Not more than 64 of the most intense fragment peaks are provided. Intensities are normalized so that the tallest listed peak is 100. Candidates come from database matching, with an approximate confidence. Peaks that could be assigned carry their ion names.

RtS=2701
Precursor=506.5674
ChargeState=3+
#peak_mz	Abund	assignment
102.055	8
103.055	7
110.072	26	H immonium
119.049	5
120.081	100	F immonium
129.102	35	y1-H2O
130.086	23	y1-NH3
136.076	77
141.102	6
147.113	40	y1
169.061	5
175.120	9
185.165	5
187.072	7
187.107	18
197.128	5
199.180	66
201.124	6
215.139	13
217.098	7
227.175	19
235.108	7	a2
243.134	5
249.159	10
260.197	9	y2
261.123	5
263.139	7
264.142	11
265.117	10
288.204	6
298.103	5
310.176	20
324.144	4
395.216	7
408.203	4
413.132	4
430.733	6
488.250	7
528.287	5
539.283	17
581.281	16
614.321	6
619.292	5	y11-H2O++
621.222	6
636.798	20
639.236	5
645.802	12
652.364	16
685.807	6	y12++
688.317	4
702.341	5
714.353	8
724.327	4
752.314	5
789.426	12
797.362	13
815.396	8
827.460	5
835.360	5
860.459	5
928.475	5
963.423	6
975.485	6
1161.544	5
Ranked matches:
1. FDTNS[Formyl]HNDDALLK (doubtful)
2. FDT[Formyl]NSHNDDALLK (doubtful)
These differ only in where the modification sits.
Observed mass: 1516.680 Da

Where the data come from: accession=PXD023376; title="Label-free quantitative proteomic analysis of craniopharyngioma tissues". Organism of origin: Homo sapiens. Sample details: material: tumor tissue; clinical group: adamantinomatous craniopharyngioma. Proteins were subjected to digestion with trypsin. The spectra come from Q Exactive Plus, and fragmentation was by HCD.